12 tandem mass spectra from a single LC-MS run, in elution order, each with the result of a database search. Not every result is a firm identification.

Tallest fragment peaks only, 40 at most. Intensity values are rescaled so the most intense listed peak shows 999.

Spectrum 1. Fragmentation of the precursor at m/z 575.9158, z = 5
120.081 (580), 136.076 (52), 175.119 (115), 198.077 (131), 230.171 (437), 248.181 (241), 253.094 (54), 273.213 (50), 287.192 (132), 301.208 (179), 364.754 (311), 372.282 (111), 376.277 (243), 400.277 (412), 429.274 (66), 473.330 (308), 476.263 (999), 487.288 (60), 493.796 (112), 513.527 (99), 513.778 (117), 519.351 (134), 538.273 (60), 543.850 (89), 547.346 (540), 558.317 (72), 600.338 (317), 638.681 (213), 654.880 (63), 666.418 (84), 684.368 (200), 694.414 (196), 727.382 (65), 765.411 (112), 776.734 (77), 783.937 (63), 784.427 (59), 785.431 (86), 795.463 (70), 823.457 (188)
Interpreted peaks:
120.081	immonium F
230.171	cleaved tag
253.094	internal-HD
287.192	b1
364.754	y4²⁺
372.282	a2
376.277	y1
400.277	b2
429.274	y5²⁺
473.330	y2
493.796	y6²⁺
519.351	a3
538.273	b7²⁺
547.346	b3
558.317	y7²⁺
600.338	y13³⁺
638.681	y14³⁺
666.418	a4
684.368	y15³⁺
694.414	b4
727.382	y16³⁺
765.411	b11²⁺
795.463	a5
823.457	b5
Rank 1: (tmt)-GLFFEHDLRGQTQEEEVRPK(tmt) at M+2 (confidence 98%)
Molecular formula: C122[13C]8H203N33[15N]2O38; Matched intensity: 67%; Backbone bonds with an ion: 14 of 19; Organism: Homo sapiens

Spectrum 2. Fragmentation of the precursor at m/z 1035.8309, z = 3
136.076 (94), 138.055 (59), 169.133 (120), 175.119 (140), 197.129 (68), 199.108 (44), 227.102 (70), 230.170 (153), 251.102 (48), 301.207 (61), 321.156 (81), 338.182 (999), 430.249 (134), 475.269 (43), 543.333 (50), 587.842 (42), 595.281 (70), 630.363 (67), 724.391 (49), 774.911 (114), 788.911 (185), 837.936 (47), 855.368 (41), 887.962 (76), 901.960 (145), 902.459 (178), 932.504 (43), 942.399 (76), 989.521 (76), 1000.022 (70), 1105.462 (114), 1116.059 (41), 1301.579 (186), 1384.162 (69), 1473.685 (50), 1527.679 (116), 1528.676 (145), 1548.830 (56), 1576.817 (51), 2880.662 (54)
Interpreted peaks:
136.076	immonium Y
169.133	internal-PV-CO
175.119	y1
197.129	internal-PV
199.108	internal-EP-CO
227.102	internal-EP
230.170	cleaved tag
251.102	internal-SY
301.207	b1
321.156	y2-NH3
338.182	y2
430.249	b2
475.269	b6²⁺
543.333	b3
595.281	y5
630.363	b4
724.391	b12²⁺
788.911	b13²⁺
855.368	y7
901.960	b15²⁺
902.459	b15²⁺ 13C
932.504	b6-NH3
942.399	y8
989.521	b7-NH3
1000.022	b17²⁺
1105.462	y9
1116.059	b19-H2O²⁺
1301.579	y11
1527.679	y13
1528.676	y13 13C
1548.830	a13
1576.817	b13
Rank 1: (tmt)-AELSYRGPVSGTEPEPVYSMEAADYR at M+2 (confidence 99%)
Molecular formula: C133[13C]4H208N33[15N]O46S; Matched intensity: 88%; Backbone bonds with an ion: 14 of 25; Organism: Homo sapiens

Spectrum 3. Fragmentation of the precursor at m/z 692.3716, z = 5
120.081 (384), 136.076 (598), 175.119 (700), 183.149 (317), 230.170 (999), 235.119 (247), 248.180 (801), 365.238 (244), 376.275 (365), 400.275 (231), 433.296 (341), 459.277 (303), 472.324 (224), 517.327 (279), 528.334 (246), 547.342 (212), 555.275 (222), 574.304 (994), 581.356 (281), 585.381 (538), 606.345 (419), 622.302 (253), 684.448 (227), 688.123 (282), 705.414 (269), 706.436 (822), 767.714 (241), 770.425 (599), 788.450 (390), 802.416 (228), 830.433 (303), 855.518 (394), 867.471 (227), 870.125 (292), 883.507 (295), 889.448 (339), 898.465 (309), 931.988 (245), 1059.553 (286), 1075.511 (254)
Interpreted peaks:
175.119	y1
230.170	cleaved tag
585.381	b3
684.448	b4
855.518	b6
898.465	y17²⁺
Rank 1: (tmt)-LLEVNGVALQGAEHHEAVEALRGAGTAVQMR at M+2 (confidence 35%) or (tmt)-LLEVNGVALQ(deam)GAEHHEAVEALRGAGTAVQMR at M+1 (confidence 15%) or (tmt)-LLEVNGVALQGAEHHEAVEALRGAGTAVQ(deam)MR at M+1 (confidence 5%) or something else (confidence 45%)

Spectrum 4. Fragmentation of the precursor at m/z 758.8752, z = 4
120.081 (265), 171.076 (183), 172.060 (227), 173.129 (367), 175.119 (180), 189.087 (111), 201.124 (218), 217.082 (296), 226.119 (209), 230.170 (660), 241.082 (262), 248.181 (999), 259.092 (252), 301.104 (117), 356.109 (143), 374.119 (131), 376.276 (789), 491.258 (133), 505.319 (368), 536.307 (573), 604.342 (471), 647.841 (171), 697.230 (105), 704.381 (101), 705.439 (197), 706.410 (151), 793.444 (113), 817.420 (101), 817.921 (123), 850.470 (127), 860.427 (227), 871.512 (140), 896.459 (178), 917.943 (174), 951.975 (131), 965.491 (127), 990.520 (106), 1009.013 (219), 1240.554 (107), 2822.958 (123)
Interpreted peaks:
120.081	immonium F
175.119	y1
230.170	cleaved tag
491.258	y5
604.342	y6
860.427	y16²⁺
917.943	y17²⁺
990.520	y10
Rank 1: (tmt)-TDASSASSFLDSDELERTGIDLGTTGR at M+2 (confidence 60%) or something else (confidence 40%)

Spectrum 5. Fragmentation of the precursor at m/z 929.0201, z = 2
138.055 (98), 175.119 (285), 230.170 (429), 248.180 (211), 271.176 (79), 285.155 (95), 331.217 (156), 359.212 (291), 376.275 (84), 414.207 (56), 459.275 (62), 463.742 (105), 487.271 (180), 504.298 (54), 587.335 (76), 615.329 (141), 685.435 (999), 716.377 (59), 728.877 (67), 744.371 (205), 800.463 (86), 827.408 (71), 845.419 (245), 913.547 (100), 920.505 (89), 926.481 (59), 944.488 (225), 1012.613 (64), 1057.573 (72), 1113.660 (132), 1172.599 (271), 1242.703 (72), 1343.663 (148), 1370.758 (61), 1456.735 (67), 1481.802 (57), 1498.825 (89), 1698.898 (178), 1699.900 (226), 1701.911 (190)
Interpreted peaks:
175.119	y1
230.170	cleaved tag
271.176	y2-NH3
285.155	internal-GNL
331.217	a1
359.212	b1
459.275	a2
487.271	b2
587.335	a3
615.329	b3
685.435	y6
716.377	a4
744.371	b4
800.463	y7
827.408	b5-H2O
845.419	b5
913.547	y8
920.505	prec-NH3²⁺
926.481	b6-H2O
944.488	b6
1012.613	y9
1057.573	b7
1113.660	y10
1172.599	b8
1242.703	y11
1343.663	b10
1370.758	y12
1456.735	b11
1481.802	y13-NH3
1498.825	y13
Rank 1: (tmt)-EQQETVLDGNLIIR (confidence 99%)
Molecular formula: C77[13C]4H138N21[15N]O27; Matched intensity: 80%; Backbone bonds with an ion: 11 of 13; Organism: Homo sapiens

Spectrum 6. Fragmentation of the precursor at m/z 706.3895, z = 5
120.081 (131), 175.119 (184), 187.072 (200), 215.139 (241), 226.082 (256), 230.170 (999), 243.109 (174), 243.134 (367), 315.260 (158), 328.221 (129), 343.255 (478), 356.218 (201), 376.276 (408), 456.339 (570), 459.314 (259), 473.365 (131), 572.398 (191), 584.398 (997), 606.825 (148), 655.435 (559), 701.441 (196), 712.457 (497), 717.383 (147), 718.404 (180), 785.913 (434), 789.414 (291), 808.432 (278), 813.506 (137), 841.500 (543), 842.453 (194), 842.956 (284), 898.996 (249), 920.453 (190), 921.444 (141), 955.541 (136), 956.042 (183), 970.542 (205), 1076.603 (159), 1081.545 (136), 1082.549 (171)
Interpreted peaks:
120.081	immonium F
230.170	cleaved tag
315.260	a1
343.255	b1
356.218	internal-LEL
376.276	y1
456.339	b2
459.314	y2-CH4SO
572.398	y3-CH4SO
584.398	b3
655.435	b4
701.441	y4-CH4SO
712.457	b5
813.506	a6
841.500	b6
970.542	b7
Rank 1: (tmt)-LLQAGEENQVLELLIHRDGEFQELM(ox)K(tmt) at M+1 (confidence 90%)
Molecular formula: C150[13C]8H258N38[15N]2O48S; Matched intensity: 57%; Backbone bonds with an ion: 8 of 25; Organism: Homo sapiens

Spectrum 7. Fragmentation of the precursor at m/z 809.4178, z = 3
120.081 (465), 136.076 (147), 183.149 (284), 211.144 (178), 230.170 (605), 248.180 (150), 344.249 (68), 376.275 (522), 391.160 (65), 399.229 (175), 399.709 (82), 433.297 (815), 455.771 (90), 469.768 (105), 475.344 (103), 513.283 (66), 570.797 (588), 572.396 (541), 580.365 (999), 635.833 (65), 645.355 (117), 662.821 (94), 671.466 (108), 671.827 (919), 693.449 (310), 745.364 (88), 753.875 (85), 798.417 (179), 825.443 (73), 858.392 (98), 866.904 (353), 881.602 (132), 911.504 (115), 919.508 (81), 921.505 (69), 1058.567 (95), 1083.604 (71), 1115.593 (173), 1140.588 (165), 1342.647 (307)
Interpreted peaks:
120.081	immonium F
136.076	immonium Y
230.170	cleaved tag
376.275	y1
391.160	internal-DFQ
433.297	y2
469.768	b5²⁺
513.283	b6²⁺
570.797	b7²⁺
580.365	y3
645.355	b3-NH3
662.821	b9-H2O²⁺
671.827	b9²⁺
693.449	y4
745.364	b10²⁺
825.443	b4
858.392	b12-NH3²⁺
866.904	b12²⁺
919.508	y6-NH3
921.505	b5-NH3
1083.604	y7
1140.588	b7
1342.647	b9
Rank 1: (tmt)-REFYLSDSDFQDIFGK(tmt) at M+1 (confidence 99%)
Molecular formula: C106[13C]8H167N23[15N]2O33; Matched intensity: 73%; Backbone bonds with an ion: 10 of 15; Organism: Homo sapiens

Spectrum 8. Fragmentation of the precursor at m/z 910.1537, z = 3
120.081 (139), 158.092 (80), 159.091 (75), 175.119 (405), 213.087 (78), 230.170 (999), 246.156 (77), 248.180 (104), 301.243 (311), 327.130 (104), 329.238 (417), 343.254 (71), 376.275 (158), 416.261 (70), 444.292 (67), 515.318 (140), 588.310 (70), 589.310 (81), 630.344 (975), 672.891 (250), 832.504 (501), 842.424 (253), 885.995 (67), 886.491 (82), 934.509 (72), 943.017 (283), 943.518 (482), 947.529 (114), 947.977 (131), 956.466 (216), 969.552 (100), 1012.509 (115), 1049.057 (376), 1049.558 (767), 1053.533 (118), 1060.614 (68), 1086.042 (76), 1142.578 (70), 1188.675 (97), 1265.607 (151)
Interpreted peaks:
120.081	immonium F
158.092	y1-NH3
159.091	immonium W
175.119	y1
213.087	internal-DP
230.170	cleaved tag
246.156	y2
301.243	a1
327.130	internal-PDN
329.238	b1
444.292	y4
515.318	b2
630.344	b3
672.891	y11²⁺
832.504	y7
842.424	b5
885.995	y15²⁺
886.491	y15²⁺ 13C
934.509	y16-NH3²⁺
943.017	y16²⁺
943.518	y16²⁺ 13C
947.529	y8
947.977	b14²⁺
956.466	b6
1049.057	y18²⁺
1049.558	y18²⁺ 13C
1060.614	y9
1188.675	y10
Rank 1: (tmt)-VWDPDNPLTDRQIDQFLVVAR at M+2 (confidence 99%)
Molecular formula: C120[13C]4H193N32[15N]O36; Matched intensity: 87%; Backbone bonds with an ion: 13 of 20; Organism: Homo sapiens

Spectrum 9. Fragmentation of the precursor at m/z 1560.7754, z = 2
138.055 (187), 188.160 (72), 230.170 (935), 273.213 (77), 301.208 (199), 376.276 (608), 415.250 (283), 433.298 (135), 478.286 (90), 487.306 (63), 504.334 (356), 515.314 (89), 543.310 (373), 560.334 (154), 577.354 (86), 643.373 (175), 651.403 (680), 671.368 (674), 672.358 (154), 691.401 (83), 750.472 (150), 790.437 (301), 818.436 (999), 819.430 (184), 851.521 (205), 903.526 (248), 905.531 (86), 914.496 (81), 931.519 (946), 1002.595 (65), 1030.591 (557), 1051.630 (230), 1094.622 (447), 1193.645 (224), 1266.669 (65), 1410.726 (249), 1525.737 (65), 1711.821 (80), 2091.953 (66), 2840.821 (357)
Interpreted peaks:
230.170	cleaved tag
273.213	a1
301.208	b1
376.276	y1
415.250	b2
487.306	y2-NH3
504.334	y2
515.314	a3
543.310	b3
643.373	a4
651.403	y3
671.368	b4
750.472	y4
790.437	a5
818.436	b5
851.521	y5
903.526	a6
914.496	b6-NH3
931.519	b6
1002.595	a7
1030.591	b7
1094.622	y7
1193.645	b8
1266.669	y9
1410.726	y11
1525.737	y12
Rank 1: (tmt)-ANQQFLVYC(cam)EIDGSGN(deam)GWTVFQK(tmt) (confidence 98%)
Molecular formula: C135[13C]8H212N32[15N]2O42S; Matched intensity: 82%; Backbone bonds with an ion: 17 of 22; Organism: Homo sapiens

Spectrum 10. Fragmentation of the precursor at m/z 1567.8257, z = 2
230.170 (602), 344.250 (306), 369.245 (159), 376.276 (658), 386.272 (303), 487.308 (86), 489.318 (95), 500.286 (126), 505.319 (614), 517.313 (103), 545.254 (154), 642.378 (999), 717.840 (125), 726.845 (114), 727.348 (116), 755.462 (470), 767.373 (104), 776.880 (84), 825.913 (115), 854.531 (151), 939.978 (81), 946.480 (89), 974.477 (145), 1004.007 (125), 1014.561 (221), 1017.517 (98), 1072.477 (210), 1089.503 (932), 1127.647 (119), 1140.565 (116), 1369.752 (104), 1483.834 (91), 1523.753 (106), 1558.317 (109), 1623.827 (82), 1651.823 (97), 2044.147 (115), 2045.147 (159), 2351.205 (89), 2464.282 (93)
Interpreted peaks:
230.170	cleaved tag
376.276	y1
386.272	b1
487.308	y2-H2O
489.318	a2
500.286	b2-NH3
505.319	y2
517.313	b2
642.378	y3
755.462	y4
767.373	b11-H2O²⁺
825.913	b12²⁺
854.531	y5
946.480	a6
974.477	b6
1014.561	y6
1072.477	b7-NH3
1089.503	b7
1127.647	y7
1369.752	y9
1558.317	prec-NH3²⁺
2044.147	y15
2045.147	y15 13C
Rank 1: (tmt)-RMPC(cam)AEDYLSVVLNQLC(cam)VLHEK(tmt) at M+2 (confidence 90%)
Molecular formula: C131[13C]8H228N34[15N]2O39S3; Matched intensity: 76%; Backbone bonds with an ion: 13 of 21; Organism: Homo sapiens

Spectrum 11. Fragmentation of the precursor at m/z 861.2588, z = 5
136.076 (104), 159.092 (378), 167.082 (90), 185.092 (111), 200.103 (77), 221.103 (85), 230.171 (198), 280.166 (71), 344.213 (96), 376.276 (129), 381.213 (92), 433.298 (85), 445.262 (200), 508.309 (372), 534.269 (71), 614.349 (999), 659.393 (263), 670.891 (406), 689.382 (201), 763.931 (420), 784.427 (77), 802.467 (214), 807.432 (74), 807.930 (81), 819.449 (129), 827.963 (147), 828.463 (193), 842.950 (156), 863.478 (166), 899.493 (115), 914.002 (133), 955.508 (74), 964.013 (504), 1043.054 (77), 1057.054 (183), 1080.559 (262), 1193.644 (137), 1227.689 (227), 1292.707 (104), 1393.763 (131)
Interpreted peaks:
136.076	immonium Y
159.092	immonium W
167.082	internal-PS-H2O
185.092	internal-PS
200.103	internal-AQ
230.171	cleaved tag
344.213	b1
376.276	y1
433.298	y2
445.262	b2
508.309	y7²⁺
614.349	y9²⁺
659.393	y4
670.891	y10²⁺
689.382	b4
763.931	y11²⁺
802.467	b5
819.449	y12-NH3²⁺
827.963	y12²⁺
828.463	y12²⁺ 13C
863.478	y13²⁺
914.002	y14²⁺
1080.559	b7
1193.644	b8
1227.689	y9
1292.707	b9
Rank 1: (tmt)-NTPFLYDLVM(ox)THALEWPSLTAQWLPDVTRPEGK(tmt) at M+2 (confidence 75%) or (tmt)-NTPFLYDLVMTHALEWP(ox)SLTAQWLPDVTRPEGK(tmt) at M+2 (confidence 15%) or (tmt)-NTPFLYDLVMTHALEW(ox)PSLTAQWLPDVTRPEGK(tmt) at M+2 (confidence 5%)
Organism: Homo sapiens

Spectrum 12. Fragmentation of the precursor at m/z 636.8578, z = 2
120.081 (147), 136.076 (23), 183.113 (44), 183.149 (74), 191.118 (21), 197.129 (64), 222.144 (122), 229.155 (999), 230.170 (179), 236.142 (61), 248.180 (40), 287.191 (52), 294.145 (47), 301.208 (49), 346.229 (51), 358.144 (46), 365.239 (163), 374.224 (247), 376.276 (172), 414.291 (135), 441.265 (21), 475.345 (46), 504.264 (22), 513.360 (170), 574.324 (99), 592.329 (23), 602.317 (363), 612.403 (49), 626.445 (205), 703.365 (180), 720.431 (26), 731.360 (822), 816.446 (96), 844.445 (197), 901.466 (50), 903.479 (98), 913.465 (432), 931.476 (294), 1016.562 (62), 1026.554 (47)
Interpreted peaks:
229.155	y2
230.170	cleaved tag
287.191	b1
346.229	a2
358.144	internal-PME
374.224	b2
574.324	a4
602.317	b4
703.365	a5
731.360	b5
816.446	a6
844.445	b6
903.479	a7
913.465	b7-H2O
931.476	b7
1026.554	b8-H2O
Rank 1: (tmt)-GSPMEISLPI (confidence 99%)
Molecular formula: C54[13C]4H98N11[15N]O17S; Matched intensity: 70%; Backbone bonds with an ion: 7 of 9; Organism: Homo sapiens

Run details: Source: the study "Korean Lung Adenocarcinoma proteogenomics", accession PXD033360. In terms of species, the sample is from Homo sapiens. Recorded for this sample: material: lung tissue; clinical group: never-smoker lung adenocarcinoma without EGFR or ALK alteration; extract: tryptic peptides, high-pH reversed-phase fraction, global proteome; fraction: 21. The proteins were cleaved with trypsin. Fragmentation by HCD; spectra measured on Q Exactive.